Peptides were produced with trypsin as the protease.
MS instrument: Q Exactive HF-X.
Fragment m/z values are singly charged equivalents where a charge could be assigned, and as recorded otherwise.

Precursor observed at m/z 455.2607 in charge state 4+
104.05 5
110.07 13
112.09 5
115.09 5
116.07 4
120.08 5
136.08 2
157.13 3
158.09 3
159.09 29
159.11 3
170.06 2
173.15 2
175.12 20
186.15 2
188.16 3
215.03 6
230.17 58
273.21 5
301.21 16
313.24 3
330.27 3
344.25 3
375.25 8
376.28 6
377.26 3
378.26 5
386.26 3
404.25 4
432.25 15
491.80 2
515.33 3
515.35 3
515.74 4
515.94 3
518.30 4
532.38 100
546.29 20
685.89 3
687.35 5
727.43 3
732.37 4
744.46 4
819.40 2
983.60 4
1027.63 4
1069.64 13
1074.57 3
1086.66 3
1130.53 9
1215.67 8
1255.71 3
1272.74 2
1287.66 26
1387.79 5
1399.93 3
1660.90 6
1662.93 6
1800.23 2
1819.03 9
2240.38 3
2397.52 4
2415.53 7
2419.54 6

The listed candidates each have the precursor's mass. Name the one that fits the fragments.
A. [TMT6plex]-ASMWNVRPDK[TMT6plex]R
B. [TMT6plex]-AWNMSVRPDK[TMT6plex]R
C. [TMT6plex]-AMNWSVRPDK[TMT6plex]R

Option C, [TMT6plex]-AMNWSVRPDK[TMT6plex]R. Compare the matched b and y ions: 6 for A, 8 for B and 11 for C.

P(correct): 0.99
Fragment annotation:
| m/z | ion |
|---|---|
| 104.05 | imm. M |
| 112.09 | imm. R-NH3 |
| 158.09 | y1-NH3 |
| 159.09 | imm. W |
| 175.12 | y1 |
| 230.17 | cleaved tag |
| 273.21 | a1 |
| 301.21 | b1 |
| 404.25 | a2 |
| 432.25 | b2 |
| 491.80 | y6-NH3++ |
| 515.35 | y2-NH3 |
| 518.30 | a3 |
| 532.38 | y2 |
| 546.29 | b3 |
| 727.43 | y4-NH3 |
| 732.37 | b4 |
| 744.46 | y4 |
| 819.40 | b5 |
| 1069.64 | y7-NH3 |
| 1074.57 | b7 |
| 1086.66 | y7 |
| 1255.71 | y8-NH3 |
| 1272.74 | y8 |